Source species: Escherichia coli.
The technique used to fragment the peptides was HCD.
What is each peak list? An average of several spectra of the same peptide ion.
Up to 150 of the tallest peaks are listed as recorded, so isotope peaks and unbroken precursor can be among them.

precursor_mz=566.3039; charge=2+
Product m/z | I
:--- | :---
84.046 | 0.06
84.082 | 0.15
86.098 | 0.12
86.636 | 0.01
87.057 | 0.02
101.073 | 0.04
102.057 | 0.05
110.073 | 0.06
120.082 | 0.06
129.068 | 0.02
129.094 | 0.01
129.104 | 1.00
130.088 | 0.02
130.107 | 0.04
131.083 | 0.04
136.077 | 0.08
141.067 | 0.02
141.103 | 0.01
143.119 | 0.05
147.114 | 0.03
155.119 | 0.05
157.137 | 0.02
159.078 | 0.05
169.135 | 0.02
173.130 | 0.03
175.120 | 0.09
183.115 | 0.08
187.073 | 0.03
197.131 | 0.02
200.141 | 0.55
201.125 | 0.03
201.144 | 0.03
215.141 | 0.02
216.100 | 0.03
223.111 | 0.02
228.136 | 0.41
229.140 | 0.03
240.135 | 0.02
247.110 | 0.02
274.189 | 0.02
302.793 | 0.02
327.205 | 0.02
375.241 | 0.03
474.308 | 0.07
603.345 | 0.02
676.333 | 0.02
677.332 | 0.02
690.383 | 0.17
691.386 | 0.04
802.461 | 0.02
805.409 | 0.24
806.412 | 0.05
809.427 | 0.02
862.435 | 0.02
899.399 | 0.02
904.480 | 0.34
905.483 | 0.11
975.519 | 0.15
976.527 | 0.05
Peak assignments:
129.10,a1+
200.14,a2+
228.14,b2+
904.48,y8+
805.41,y7+
690.38,y6+
975.52,y9+
905.48,y8+ 13C
175.12,y1+
183.12,int(VT-H2O)
474.31,y4+
84.05,imm. E-H2O
102.06,imm. E
976.53,y9+ 13C
806.41,y7+ 13C
691.39,y6+ 13C
130.11,a1+ 13C
229.14,b2+ 13C
375.24,y3+
201.13,int(VT)
201.14,a2+ 13C
173.13,int(VT-CO)
603.35,y5+
327.21,b3+
274.19,y2+
Ranking:
#1 [Carbamidomethyl]-VAVDSEVTVR | 99%
Mods: carbamidomethylation on the N-terminus; Molecular formula: C47H82N14O18; Calculated mass: 1130.5932 Da; Matched intensity: 76%; Bonds covered: 9 of 9; From protein: Asparagine--tRNA ligase (asnS, P0A8M0); Species: Escherichia coli